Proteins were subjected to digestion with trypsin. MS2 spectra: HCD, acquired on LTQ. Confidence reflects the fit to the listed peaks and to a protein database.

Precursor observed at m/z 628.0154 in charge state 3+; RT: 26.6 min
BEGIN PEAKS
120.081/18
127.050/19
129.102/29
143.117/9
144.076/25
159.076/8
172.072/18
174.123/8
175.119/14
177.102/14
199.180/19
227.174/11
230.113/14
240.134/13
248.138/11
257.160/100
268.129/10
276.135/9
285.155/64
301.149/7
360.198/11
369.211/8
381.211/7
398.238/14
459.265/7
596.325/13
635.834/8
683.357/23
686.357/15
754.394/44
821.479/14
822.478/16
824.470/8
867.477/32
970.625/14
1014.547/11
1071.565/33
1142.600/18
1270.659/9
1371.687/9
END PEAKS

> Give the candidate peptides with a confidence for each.
(+57.02)-NILITGAAGFIASHVANR
Reliability: 85%

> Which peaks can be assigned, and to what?
120.081 = imm F, 144.076 = a1, 159.076 = internal-TG, 172.072 = b1, 175.119 = y1, 199.180 = internal-IL-CO, 227.174 = internal-IL, 230.113 = internal-TGA, 257.160 = a2, 268.129 = b2-NH3, 276.135 = internal-AGF, 285.155 = b2, 301.149 = internal-TGAA, 360.198 = y3, 381.211 = b3-NH3, 398.238 = b3, 459.265 = y4, 596.325 = y5, 635.834 = y13^2, 683.357 = y6, 686.357 = y14^2, 754.394 = y7, 867.477 = y8, 1014.547 = y9, 1071.565 = y10, 1142.600 = y11, 1270.659 = y13